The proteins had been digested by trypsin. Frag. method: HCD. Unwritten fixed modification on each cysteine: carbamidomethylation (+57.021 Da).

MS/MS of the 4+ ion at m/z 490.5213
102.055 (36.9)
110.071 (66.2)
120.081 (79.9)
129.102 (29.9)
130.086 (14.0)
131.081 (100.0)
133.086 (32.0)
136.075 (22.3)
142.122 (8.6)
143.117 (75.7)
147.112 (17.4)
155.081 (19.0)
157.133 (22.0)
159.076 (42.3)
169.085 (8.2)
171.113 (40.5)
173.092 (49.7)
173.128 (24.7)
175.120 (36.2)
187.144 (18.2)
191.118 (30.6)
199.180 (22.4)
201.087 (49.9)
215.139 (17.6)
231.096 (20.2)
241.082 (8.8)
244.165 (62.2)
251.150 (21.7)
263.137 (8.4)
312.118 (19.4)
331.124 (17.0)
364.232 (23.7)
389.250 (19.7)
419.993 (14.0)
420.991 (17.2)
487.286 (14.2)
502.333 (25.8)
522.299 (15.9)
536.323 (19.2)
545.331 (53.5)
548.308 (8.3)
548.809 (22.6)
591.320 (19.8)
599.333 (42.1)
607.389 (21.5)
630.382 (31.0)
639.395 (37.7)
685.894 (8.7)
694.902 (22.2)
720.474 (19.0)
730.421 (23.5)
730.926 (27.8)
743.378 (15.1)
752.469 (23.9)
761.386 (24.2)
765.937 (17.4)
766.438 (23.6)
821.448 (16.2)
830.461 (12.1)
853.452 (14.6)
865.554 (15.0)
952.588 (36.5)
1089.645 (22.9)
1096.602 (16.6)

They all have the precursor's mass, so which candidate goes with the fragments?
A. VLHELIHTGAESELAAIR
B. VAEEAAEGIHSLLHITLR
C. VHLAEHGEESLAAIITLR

B (VAEEAAEGIHSLLHITLR). Matched fragment ions of the b and y series: 1 for A, 16 for B and 3 for C.

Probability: 99%
Fragment annotation:
ion	m/z
y1	175.12
y3	389.25
y4	502.33
y5	639.40
y6	752.47
y7	865.55
y8	952.59
y9	1089.65
y9++	545.33
y11++	630.38
y12++	694.90
y13++	730.42
y13+++	487.29
y14++	765.94
y15++	830.46
b2	171.11
y9-H2O++	536.32
y12-H2O++	685.89
y15-H2O++	821.45
a2	143.12
LLH internal	364.23
E immonium	102.06
H immonium	110.07
y13++ iso1	730.93
y14++ iso1	766.44